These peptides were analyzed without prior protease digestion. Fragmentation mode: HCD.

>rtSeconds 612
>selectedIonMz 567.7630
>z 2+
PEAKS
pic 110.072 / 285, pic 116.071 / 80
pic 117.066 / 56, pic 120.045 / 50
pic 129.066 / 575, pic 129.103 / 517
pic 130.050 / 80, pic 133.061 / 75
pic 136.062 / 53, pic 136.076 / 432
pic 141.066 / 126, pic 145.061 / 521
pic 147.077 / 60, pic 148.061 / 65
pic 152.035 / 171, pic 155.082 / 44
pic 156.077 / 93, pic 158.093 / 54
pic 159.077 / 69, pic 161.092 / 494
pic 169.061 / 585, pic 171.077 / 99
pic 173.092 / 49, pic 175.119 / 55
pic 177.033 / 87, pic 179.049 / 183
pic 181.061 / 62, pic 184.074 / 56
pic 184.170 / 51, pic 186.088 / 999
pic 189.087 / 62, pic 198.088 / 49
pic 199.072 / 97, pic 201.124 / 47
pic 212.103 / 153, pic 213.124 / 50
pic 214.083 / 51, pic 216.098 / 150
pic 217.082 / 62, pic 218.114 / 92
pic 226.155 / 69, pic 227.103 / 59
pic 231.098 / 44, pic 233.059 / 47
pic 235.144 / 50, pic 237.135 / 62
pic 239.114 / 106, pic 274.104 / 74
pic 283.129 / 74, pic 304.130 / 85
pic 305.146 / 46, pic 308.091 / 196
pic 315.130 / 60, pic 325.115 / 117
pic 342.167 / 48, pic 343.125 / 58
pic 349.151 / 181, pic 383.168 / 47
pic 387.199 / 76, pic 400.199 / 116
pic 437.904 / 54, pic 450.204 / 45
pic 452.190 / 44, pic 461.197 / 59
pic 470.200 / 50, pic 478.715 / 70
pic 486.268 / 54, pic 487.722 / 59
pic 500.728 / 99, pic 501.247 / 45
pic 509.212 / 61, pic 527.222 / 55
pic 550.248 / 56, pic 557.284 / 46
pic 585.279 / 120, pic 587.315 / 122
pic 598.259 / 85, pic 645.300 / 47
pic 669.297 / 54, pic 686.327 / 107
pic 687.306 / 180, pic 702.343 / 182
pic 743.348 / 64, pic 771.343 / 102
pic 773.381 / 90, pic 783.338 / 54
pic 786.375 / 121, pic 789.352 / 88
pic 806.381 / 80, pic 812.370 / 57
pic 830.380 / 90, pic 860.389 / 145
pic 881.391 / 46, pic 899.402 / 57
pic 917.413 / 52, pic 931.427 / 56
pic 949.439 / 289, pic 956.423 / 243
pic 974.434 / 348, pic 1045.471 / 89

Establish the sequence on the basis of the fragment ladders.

The precursor is at m/z 567.7630, its charge is 2+, and its neutral mass is 1133.511 Da.

y series, read from the C-terminus, starting from water plus a proton (19.018):
y2 161.092: +142.074 = tentatively A + A
y3 218.114: +57.022 = G
y4 305.146: +87.032 = S
y 550.248: +245.102 = tentatively M + N, order unknown
y 687.306: +137.058 = H
y 786.375: +99.069 = V
y 949.439: +163.064 = Y
MH+ exceeds the last y ion by 185.08, corresponding to tentatively A + N, or G + Q, order unknown

Beginning at a proton (1.007), read the b ions from the N-terminus:
b2 186.088: +185.081 = tentatively A + N, or G + Q, order unknown
b3 349.151: +163.063 = Y
b5 585.279: +236.128 = tentatively H + V, order unknown
b6 686.327: +101.048 = T
b7 743.348: +57.021 = G
b8 830.380: +87.032 = S
b9 917.413: +87.033 = S
b10 974.434: +57.021 = G
b11 1045.471: +71.037 = A
From the end of the b ladder to the whole peptide (MH+, less water): 71.04 = A

Putting the steps together: [185.081 Da]YVHTGSSGAA. This is not a full sequence.

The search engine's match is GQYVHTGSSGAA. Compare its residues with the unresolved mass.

185.081: GQ, 185.080 by calculation
Calculated mass 1133.510 Da; observed 1133.511 Da.

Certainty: 99%
Peak assignments: 186.09 (b2); 169.06 (b2-NH3); 129.07 (GA internal); 145.06 (GS internal); 161.09 (y2); 136.08 (imm. Y); 974.43 (b10); 949.44 (y10); 110.07 (imm. H); 956.42 (b10-H2O); 349.15 (b3); 687.31 (y8); 216.10 (SGA internal); 141.07 (TG-H2O internal); 786.38 (y9); 585.28 (b5); 400.20 (YVH internal); 686.33 (b6); 239.11 (HT internal); 218.11 (y3); 830.38 (b8); 1045.47 (b11); 478.72 (b10-H2O^2); 159.08 (TG internal); 743.35 (b7); 237.14 (VH internal); 487.72 (b10^2); 812.37 (b8-H2O); 899.40 (b9-H2O); 931.43 (y10-H2O); 117.07 (GS-CO internal); 550.25 (y7); 158.09 (a2); 669.30 (b6-NH3); 917.41 (b9); 198.09 (SGA-H2O internal); 383.17 (HTGS internal); 305.15 (y4); 557.28 (a5); 501.25 (YVHT internal); 450.20 (b9-H2O^2)